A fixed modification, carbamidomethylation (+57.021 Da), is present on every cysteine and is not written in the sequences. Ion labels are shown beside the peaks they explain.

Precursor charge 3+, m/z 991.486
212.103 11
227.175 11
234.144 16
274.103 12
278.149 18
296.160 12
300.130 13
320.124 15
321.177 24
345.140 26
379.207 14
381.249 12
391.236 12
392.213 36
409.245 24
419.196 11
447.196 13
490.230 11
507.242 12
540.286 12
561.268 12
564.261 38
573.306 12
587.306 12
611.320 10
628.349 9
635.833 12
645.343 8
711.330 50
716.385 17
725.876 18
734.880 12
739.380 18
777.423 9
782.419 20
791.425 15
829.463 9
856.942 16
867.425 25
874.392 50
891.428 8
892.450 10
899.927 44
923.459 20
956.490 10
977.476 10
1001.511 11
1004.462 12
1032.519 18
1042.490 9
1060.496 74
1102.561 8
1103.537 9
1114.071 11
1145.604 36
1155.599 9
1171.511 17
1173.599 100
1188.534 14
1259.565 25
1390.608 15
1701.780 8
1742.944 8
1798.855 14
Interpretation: no confident match
Neutral mass: 2971.436 Da

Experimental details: Origin (species): Escherichia coli. Digestion enzyme: trypsin. The instrument was Q Exactive, and the fragmentation method was HCD.